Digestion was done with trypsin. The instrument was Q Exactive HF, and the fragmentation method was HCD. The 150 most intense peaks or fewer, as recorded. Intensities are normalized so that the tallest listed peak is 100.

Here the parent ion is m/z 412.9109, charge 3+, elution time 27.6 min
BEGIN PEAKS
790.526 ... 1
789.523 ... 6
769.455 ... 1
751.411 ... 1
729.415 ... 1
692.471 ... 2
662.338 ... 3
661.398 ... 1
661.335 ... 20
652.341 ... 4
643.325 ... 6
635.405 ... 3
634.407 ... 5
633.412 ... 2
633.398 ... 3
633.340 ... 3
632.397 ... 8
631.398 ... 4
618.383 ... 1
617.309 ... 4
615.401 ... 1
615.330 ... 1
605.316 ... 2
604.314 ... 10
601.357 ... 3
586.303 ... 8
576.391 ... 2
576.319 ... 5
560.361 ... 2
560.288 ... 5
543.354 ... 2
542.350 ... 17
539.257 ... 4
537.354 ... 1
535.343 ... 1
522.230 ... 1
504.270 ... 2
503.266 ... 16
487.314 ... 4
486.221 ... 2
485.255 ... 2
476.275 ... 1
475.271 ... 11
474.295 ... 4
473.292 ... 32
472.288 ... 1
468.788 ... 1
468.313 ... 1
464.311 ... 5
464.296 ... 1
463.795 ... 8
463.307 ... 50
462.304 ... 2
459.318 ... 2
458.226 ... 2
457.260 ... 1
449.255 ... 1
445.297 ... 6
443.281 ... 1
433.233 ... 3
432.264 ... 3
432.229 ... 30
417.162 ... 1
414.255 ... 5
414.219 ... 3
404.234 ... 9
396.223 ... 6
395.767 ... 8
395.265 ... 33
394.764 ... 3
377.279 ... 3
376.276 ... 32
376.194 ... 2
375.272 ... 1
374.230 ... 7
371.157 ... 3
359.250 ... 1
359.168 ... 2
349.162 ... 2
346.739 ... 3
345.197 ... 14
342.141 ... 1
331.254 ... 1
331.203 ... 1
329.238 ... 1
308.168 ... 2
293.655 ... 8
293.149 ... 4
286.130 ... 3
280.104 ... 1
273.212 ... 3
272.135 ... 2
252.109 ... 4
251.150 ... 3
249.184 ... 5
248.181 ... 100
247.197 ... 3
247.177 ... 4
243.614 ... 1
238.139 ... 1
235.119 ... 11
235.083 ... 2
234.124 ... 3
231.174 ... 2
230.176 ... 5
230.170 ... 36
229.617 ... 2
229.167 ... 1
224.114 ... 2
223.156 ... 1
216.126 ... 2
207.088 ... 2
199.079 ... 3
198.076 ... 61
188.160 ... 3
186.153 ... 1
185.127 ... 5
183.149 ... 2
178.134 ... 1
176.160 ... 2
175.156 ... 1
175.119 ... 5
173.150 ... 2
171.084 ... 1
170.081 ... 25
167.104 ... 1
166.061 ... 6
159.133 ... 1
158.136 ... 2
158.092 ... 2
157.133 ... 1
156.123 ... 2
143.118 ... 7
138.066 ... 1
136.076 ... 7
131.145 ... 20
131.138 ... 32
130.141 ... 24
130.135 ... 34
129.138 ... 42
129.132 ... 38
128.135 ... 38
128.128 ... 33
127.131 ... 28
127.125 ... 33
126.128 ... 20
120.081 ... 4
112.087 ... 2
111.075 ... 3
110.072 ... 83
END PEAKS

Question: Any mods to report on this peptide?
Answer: Yes, record a TMT 6/10/11-plex tag on the N-terminus and a TMT 6/10/11-plex tag on K8.

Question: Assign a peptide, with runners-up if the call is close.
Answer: [TMT6plex]-DSATGLSK[TMT6plex] (99%)

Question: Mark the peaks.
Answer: tag reporter at 126.128, tag reporter at 127.125, tag reporter at 127.131, tag reporter at 128.128, tag reporter at 128.135, tag reporter at 129.132, tag reporter at 129.138, tag reporter at 130.135, tag reporter at 130.141, tag reporter at 131.138, tag reporter at 131.145, tag ion at 230.170, tag ion M+1 at 231.174, b1 at 345.197, y1-NH3 at 359.250, y1 at 376.276, y1 M+1 at 377.279, a2 at 404.234, b2 at 432.229, b2 M+1 at 433.233, y2-H2O at 445.297, y2 at 463.307, y2 M+1 at 464.311, a3 at 475.271, a3 M+1 at 476.275, b3-H2O at 485.255, b3 at 503.266, b3 M+1 at 504.270, a4 at 576.319, y3 at 576.391, b4-H2O at 586.303, b4 at 604.314, b4 M+1 at 605.316, y4-H2O at 615.401, a5 at 633.340, y4 at 633.412, b5-H2O at 643.325, b5 at 661.335, b5 M+1 at 662.338

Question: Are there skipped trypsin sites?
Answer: No, none.

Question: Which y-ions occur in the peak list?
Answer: y1, y2, y3 and y4.

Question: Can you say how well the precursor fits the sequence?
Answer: The expected m/z is 412.9115, making the error -1.5 ppm.

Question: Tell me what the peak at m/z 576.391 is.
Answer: Ion: y3. m/z: 576.391. Corresponds to the last 3 residues (LSK), charge 1+.